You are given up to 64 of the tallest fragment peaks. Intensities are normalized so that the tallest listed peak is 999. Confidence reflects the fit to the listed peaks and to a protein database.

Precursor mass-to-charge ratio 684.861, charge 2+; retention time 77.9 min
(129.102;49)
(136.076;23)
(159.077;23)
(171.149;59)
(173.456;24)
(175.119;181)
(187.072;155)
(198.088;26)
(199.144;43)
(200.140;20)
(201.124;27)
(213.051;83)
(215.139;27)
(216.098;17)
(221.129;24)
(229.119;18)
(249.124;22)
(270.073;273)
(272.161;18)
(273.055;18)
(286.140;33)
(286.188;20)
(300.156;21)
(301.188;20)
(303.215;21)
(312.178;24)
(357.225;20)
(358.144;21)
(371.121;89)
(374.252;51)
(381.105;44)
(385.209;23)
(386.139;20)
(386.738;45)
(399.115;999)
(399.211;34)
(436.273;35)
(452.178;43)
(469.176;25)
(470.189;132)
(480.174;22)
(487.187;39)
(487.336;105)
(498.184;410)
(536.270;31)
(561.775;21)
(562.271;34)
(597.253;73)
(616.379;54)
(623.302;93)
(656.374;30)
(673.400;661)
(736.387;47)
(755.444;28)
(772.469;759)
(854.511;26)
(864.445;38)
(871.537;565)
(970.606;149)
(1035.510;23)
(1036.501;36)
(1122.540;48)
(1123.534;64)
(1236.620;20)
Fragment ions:
175.12	y1
303.22	y2
374.25	y3
487.34	y4
616.38	y5
673.40	y6
772.47	y7
386.74	y7++
871.54	y8
436.27	y8++
970.61	y9
213.05	b2
270.07	b3
399.12	b4
498.18	b5
597.25	b6
286.19	y2-NH3
357.23	y3-NH3
656.37	y6-NH3
755.44	y7-NH3
854.51	y8-NH3
381.11	b4-H2O
480.17	b5-H2O
371.12	a4
470.19	a5
159.08	int GE-CO
171.15	int VV-CO
187.07	int GE
199.14	int VV
200.14	int AK
201.12	int EV-CO
229.12	int EV
286.14	int GEV
300.16	int GEI
385.21	int GEVV
Interpretation: DN[Ammonia-loss]GEVVVGEIAKR - 75%; something else - 25%

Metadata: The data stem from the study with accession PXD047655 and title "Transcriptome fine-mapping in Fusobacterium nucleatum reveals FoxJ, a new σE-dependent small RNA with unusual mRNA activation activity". Taxonomy: Fusobacterium nucleatum subsp. nucleatum ATCC 23726. Experimental condition: strain: ATCC 23726; material: cells; genome: NZ_CP028109.1. Protease used: trypsin. Spectra from Orbitrap Fusion, fragmentation method HCD.